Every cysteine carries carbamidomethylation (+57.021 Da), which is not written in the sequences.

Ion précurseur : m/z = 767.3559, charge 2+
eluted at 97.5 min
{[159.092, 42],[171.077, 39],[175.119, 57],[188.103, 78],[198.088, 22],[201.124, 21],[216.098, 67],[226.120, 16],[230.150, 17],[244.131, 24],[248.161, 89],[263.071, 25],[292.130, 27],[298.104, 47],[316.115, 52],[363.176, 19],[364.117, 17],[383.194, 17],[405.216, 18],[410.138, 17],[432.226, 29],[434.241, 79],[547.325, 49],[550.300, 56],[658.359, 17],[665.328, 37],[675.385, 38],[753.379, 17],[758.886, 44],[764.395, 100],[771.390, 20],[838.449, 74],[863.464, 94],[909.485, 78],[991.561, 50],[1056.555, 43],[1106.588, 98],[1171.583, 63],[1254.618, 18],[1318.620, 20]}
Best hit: NTM[Oxidation]DFAYQLWTK
Match confidence: 0.99
Modifications: oxidation on M3; Monoisotopic mass: 1532.6970 Da; Bonds covered: 9 of 11; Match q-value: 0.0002; Measured neutral mass: 1532.697 Da
Annotation:
| m/z | ion |
|---|---|
| 248.161 | y2 |
| 434.241 | y3 |
| 188.103 | a2 |
| 909.485 | y7 |
| 838.449 | y6 |
| 216.098 | b2 |
| 1171.583 | y9 |
| 547.325 | y4 |
| 1056.555 | y8 |
| 159.092 | immonium W |
| 675.385 | y5 |
| 292.130 | int(YQ) |
| 263.071 | int(M[Oxidation]D) |
| 198.088 | b2-18 |
| 1318.620 | y10 |
| 1254.618 | y10-64 |
| 405.216 | int(YQL) |
| 364.117 | int(TM[Oxidation]D) |
| 230.150 | y2-18 |
| 658.359 | y5-17 |
| 410.138 | int(M[Oxidation]DF) |
Likely also present: EADIDKVVDFIDR, charge 2, m/z 767.89; its peaks: y1 175.119, b3 316.115, y4 550.300, y5 665.328, y6 764.395, b7 771.390, y7 863.464, y8 991.561, y9 1106.588

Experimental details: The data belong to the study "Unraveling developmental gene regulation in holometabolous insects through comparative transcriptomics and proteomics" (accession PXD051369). Organism: Bombyx mori. Sample details: material: whole animal; time: egg, freshly laid (white); stage: egg. The sample was digested using trypsin. The measurements used Orbitrap Exploris 480 as the mass spectrometer and HCD for fragmentation.